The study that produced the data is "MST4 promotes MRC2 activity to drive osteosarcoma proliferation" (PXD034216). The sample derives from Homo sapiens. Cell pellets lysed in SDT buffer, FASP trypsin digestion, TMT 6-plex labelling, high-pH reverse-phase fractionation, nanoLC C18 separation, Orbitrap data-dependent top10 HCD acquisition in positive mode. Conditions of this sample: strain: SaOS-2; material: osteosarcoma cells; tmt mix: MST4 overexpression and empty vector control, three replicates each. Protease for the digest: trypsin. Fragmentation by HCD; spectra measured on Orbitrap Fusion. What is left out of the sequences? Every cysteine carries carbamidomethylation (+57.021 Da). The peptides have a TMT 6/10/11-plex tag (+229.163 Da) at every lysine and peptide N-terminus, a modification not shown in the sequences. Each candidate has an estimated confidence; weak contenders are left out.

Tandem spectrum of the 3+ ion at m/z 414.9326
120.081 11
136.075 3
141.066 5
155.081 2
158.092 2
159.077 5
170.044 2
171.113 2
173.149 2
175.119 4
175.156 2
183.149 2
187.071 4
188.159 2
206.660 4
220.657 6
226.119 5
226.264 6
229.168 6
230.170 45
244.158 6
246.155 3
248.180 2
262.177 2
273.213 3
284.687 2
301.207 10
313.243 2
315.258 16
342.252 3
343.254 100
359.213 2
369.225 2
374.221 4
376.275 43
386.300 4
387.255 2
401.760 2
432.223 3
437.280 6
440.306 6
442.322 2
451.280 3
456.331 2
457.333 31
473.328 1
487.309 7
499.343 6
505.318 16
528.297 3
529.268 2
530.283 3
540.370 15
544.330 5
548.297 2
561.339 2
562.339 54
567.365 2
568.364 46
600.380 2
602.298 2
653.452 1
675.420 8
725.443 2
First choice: LPQLGEK
ID confidence: almost certain
Molecular formula: C51[13C]8H101N11[15N]2O15
Monoisotopic mass: 1241.7749 Da
Error: +0.8 ppm
Intensity explained: 69%
Backbone bonds with an ion: 6 of 6
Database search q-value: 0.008
Precursor neutral mass: 1241.776 Da
Order not shown by the fragments: none
Peak identities:
b(1)+ 343.25
y(3)+ 562.34
b(3)+ 568.36
tag ion 230.17
y(1)+ 376.28
a(1)+ 315.26
y(2)+ 505.32
a(3)+ 540.37
y(4)+ 675.42
y(2)-H2O+ 487.31
b(2)+ 440.31
y(2)-H2O++ 244.16
internal-PQ 226.12
internal-GE-CO 159.08
y(3)-H2O+ 544.33
internal-GE 187.07
internal-LG 171.11